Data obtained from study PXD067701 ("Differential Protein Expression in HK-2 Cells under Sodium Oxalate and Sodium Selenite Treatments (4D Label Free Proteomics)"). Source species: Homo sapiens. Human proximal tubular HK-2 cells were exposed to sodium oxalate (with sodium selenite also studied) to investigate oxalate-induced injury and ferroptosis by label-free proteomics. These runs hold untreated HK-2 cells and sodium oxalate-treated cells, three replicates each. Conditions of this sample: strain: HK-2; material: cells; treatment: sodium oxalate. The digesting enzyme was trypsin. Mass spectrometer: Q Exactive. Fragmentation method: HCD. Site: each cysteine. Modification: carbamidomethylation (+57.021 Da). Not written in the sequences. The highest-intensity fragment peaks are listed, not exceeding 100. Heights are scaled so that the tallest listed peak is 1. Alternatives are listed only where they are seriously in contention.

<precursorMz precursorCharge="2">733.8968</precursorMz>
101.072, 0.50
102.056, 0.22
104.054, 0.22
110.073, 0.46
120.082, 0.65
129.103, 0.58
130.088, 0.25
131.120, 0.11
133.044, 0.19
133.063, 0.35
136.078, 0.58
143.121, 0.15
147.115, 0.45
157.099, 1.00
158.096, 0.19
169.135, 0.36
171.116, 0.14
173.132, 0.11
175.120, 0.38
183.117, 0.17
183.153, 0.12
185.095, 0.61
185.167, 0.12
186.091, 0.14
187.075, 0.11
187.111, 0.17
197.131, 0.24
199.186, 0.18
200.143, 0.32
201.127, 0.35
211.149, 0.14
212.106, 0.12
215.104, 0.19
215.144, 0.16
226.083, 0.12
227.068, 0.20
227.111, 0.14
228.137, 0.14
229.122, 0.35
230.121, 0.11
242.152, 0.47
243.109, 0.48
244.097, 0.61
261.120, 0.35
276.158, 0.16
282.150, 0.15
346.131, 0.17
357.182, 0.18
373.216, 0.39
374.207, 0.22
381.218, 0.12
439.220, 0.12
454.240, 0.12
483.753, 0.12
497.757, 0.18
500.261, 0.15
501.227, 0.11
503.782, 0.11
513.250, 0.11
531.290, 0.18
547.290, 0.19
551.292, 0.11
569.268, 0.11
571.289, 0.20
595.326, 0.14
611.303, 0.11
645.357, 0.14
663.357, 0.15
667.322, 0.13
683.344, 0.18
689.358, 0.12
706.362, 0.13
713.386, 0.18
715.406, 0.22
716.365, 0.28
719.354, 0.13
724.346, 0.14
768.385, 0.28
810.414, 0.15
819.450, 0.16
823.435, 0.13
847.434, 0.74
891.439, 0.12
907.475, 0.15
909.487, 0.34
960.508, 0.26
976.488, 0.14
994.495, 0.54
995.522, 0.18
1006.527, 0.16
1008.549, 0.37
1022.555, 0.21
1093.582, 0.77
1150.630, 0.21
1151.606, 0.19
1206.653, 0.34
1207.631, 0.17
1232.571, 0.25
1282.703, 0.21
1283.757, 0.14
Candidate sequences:
* SPPVLSHEFVLQN (firm)
Elemental formula: C67H103N17O20
Calculated monoisotopic mass: 1465.7565 Da
Precursor error: +15.3 ppm
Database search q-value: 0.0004
Protein match: Translocating chain-associated membrane protein 1 (TRAM1, Q15629)
Neutral mass: 1465.779 Da
Peptide ends: one end was not made by the enzyme
Order not shown by the fragments: S1-P2, L5-E8
Peak labels:
- 133.063: y1
- 261.120: y2
- 374.207: y3
- 1282.703: y11
- 185.095: b2
- 282.150: b3
- 381.218: b4
- 847.434: b8
- 994.495: b9
- 497.757: b9++
- 1093.582: b10
- 547.290: b10++
- 1206.653: b11
- 243.109: y2-H2O
- 244.097: y2-NH3
- 357.182: y3-NH3
- 976.488: b9-H2O
- 157.099: a2
- 513.250: HEFV internal
- 101.072: immonium Q
- 102.056: immonium E
- 110.073: immonium H
- 120.082: immonium F